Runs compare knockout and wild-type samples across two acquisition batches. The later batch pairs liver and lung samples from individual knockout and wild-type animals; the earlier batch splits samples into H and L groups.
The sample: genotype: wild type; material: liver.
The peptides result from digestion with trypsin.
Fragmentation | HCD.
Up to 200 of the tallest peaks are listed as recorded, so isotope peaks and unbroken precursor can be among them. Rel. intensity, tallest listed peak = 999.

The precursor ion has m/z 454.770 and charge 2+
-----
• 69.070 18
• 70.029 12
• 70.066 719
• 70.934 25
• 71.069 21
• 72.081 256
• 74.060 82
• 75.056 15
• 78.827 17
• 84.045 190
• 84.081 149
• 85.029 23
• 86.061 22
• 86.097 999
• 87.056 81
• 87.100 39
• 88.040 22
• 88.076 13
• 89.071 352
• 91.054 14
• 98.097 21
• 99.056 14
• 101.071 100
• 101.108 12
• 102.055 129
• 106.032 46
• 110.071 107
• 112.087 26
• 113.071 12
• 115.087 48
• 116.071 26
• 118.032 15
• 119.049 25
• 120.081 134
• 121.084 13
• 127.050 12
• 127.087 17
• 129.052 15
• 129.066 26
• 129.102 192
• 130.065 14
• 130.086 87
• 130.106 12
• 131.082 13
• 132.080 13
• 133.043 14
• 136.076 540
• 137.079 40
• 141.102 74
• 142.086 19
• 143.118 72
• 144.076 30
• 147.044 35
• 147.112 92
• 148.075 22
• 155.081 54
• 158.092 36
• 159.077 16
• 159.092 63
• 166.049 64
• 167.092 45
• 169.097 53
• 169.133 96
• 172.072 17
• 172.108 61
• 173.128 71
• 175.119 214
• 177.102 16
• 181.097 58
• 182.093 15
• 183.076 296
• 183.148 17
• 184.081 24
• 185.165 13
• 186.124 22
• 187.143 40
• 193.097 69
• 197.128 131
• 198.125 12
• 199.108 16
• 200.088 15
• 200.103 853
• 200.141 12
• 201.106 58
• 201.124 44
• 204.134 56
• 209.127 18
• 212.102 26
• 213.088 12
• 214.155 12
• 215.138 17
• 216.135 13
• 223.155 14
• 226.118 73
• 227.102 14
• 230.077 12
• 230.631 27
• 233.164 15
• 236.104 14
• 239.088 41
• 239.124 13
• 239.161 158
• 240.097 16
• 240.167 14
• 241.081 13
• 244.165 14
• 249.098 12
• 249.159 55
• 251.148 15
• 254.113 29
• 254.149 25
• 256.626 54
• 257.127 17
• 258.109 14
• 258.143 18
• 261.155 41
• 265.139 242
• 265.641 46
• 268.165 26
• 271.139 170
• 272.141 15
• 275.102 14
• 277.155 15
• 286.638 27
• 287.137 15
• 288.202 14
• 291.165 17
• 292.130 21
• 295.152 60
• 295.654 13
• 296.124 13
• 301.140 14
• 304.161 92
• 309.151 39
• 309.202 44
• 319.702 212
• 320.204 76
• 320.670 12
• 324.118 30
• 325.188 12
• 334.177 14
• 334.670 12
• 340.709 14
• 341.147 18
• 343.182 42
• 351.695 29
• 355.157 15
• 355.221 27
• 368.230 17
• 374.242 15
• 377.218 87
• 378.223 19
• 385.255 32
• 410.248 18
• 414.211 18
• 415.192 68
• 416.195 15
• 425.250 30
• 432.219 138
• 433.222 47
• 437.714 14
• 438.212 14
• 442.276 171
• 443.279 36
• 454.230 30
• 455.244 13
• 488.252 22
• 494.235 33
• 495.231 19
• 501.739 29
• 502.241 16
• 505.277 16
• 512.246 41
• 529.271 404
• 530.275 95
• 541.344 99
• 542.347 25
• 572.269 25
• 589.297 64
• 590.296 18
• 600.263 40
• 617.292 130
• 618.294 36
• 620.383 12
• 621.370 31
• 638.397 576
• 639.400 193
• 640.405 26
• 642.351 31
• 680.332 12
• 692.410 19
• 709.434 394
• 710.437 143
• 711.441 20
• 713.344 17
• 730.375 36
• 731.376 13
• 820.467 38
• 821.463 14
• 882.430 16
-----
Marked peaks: immonium L/I (86.10) | b(2) (200.10) | immonium P (70.07) | y(6) (638.40) | y(7) (709.43) | b(2)-NH3 (183.08) | immonium V (72.08) | y(1) (175.12) | y(6)++ (319.70) | y(6) isotope (639.40) | immonium Q-NH3 (84.05) | y(4) (442.28) | b(3) (271.14) | y(7) isotope (710.44) | int. PV (197.13) | immonium Q (101.07) | y(5) (541.34) | int. PV-CO (169.13) | y(6)++ isotope (320.20) | int. AP-CO (141.10) | a(2) (172.11) | b(2) isotope (201.11) | int. GP (155.08) | int. AP (169.10) | immonium L/I isotope (87.10) | y(8)-NH3 (820.47) | y(1)-NH3 (158.09) | y(4) isotope (443.28) | y(3) (385.26) | y(6)-NH3 (621.37) | y(4)-NH3 (425.25) | b(3)-NH3 (254.11) | y(7)++ (355.22) | int. APV (268.17) | immonium R-NH3 (112.09) | y(6) 2nd isotope (640.41) | int. PVG (254.15) | y(5) isotope (542.35) | b(2)-NH3 isotope (184.08) | immonium P isotope (71.07) | y(7) 2nd isotope (711.44) | y(7)-NH3 (692.41) | int. GP-CO (127.09) | y(3)-NH3 (368.23) | b(2)-H2O (182.09) | b(3) isotope (272.14) | y(8)-NH3 isotope (821.46) | y(2) (288.20) | int. APVG (325.19)
Putative IDs:
1. AQAPVGPLR	99%
Mods: none
Molecular formula: C40H69N13O11
Calculated monoisotopic mass: 907.5240 Da
Backbone bonds with an ion: 7 of 8
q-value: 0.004